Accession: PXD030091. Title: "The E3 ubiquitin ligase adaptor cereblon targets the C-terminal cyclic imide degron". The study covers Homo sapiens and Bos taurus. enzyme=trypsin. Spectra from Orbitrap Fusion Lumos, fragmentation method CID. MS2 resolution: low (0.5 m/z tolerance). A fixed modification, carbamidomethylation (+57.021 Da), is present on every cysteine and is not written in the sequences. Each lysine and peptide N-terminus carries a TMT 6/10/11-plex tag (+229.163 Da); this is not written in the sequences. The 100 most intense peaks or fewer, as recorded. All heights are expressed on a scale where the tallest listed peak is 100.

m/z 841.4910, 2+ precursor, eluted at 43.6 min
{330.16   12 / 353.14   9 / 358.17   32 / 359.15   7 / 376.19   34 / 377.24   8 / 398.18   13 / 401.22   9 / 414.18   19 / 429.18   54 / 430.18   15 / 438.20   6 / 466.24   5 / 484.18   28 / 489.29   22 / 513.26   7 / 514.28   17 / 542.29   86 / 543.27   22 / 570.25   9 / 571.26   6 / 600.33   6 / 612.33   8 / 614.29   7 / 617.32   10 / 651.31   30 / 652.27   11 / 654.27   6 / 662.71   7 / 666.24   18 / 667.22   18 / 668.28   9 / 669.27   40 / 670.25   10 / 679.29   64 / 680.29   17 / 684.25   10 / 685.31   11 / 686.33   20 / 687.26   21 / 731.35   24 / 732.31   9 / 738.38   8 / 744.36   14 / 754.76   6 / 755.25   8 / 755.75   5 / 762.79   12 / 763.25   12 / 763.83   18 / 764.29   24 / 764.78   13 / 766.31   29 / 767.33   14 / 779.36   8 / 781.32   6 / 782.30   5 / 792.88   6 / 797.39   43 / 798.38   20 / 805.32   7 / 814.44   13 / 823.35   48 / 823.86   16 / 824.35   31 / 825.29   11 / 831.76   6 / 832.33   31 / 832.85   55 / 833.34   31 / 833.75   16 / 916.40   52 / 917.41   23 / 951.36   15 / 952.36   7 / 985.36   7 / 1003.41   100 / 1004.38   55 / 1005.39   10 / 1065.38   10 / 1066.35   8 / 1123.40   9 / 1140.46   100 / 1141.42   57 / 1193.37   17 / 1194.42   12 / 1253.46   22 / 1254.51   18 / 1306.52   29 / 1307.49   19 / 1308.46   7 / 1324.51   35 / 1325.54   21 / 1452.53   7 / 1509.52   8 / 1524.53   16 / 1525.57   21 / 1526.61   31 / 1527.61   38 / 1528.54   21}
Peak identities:
y_1 +K: 376.19
y_2 +L: 489.29
y_3 +Q: 617.32
y_4 +N: 731.35
y_6 +GQ: 916.40
y_7 +S: 1003.41
y_8 +H: 1140.46
y_9 +L: 1253.46
y_10 +A: 1324.51
y_10++: 662.71
b_1 +Q: 358.17
b_2 +A: 429.18
b_3 +L: 542.29
b_4 +H: 679.29
b_5 +S: 766.31
b_6 +G: 823.35
b_7 +Q: 951.36
b_8 +N: 1065.38
b_9 +Q: 1193.37
b_10 +L: 1306.52
y_3-NH3: 600.33
y_7-H2O: 985.36
b_6-H2O: 805.32
a_1: 330.16
a_2: 401.22
a_3: 514.28
a_4: 651.31
a_5: 738.38
prec-H2O++: 832.85
y_1 isotope: 377.24
b_3 isotope: 543.27
b_4 isotope: 680.29
y_4 isotope: 732.31
b_5 isotope: 767.33
y_6 isotope: 917.41
b_7 isotope: 952.36
y_7 isotope: 1004.38
b_8 isotope: 1066.35
y_8 isotope: 1141.42
b_9 isotope: 1194.42
y_9 isotope: 1254.51
b_10 isotope: 1307.49
y_10 isotope: 1325.54
ID: QALHSGQNQLK
Confidence in the match: 99%
Lower-ranked matches: none in contention
Formula: C67[13C]8H126N20[15N]2O21
Explained intensity: 60%
Bonds covered: 10 of 10
Source protein: Delta-1-pyrroline-5-carboxylate synthase (ALDH18A1, P54886)
Precursor neutral mass: 1680.967 Da
Residues the ladder does not order: none